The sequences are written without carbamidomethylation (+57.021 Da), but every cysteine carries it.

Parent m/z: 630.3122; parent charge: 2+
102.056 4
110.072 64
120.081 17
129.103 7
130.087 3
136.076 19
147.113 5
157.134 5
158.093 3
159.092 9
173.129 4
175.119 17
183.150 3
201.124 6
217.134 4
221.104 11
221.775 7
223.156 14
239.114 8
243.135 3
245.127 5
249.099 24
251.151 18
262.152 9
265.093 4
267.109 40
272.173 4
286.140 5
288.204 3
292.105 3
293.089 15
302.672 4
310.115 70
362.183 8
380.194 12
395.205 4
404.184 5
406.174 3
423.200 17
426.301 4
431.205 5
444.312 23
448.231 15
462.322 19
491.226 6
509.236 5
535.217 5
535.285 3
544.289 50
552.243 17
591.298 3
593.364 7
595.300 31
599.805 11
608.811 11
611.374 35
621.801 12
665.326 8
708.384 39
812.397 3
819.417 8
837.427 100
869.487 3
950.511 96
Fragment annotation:
| m/z | ion |
|---|---|
| 102.056 | immonium E |
| 110.072 | immonium H |
| 120.081 | immonium F |
| 158.093 | y1-NH3 |
| 159.092 | immonium W |
| 175.119 | y1 |
| 223.156 | internal HL-CO |
| 243.135 | internal LE |
| 245.127 | y2-NH3 |
| 251.151 | internal HL |
| 262.152 | y2 |
| 292.105 | b2-H2O |
| 310.115 | b2 |
| 362.183 | internal HLE-H2O |
| 380.194 | internal HLE |
| 395.205 | a3 |
| 423.200 | b3 |
| 431.205 | y3-NH3 |
| 448.231 | y3 |
| 535.285 | y8-H2O(2+) |
| 544.289 | y8(2+) |
| 552.243 | b4 |
| 595.300 | y4 |
| 621.801 | precursor-NH3(2+) |
| 665.326 | b5 |
| 708.384 | y5 |
| 812.397 | b6 |
| 819.417 | y6-H2O |
| 837.427 | y6 |
| 950.511 | y7 |
First choice: (+43.01)-EHLELFWSR
Conf.: 0.99
Elemental formula: C58H82N16O16; Mass error: +0.3 ppm; Matched intensity: 67%; Cleavages seen: 8 of 8; Observed mass: 1258.610 Da

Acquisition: Source species: Homo sapiens. Conditions of this sample: material: kidney tissue; method: LC-MS/MS, Q Exactive HF. For these spectra the fragmentation method was HCD.